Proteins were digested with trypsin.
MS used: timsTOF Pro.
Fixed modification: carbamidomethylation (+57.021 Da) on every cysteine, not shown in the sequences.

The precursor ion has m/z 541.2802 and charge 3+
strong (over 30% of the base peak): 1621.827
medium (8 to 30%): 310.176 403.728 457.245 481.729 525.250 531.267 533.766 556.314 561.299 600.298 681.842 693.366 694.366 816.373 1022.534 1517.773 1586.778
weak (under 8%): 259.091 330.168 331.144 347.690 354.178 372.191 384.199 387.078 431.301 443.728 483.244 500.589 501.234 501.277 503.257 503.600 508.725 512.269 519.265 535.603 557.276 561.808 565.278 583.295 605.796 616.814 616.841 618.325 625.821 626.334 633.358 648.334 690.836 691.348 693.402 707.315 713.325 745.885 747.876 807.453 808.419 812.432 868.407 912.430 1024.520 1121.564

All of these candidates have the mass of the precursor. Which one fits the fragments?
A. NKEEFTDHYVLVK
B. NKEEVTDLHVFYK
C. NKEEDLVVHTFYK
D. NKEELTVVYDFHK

Candidate B. Matching b and y ions: 4 for A, 14 for B, 7 for C and 5 for D.

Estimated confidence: 0.99
Marked peaks: 310.176: y2; 330.168: int. EVT; 354.178: b3-H2O; 372.191: b3; 403.728: y6²⁺; 457.245: y3; 501.234: b4; 503.257: y8-NH3²⁺; 525.250: b9-NH3²⁺; 533.766: b9²⁺; 535.603: precursor-NH3³⁺; 556.314: y4; 561.299: y9²⁺; 583.295: b10²⁺; 600.298: b5; 616.814: y10-H2O²⁺; 625.821: y10²⁺; 681.842: y11-NH3²⁺; 693.366: y5; 745.885: y12-NH3²⁺; 816.373: b7; 912.430: b8-NH3; 1022.534: y8; 1621.827: precursor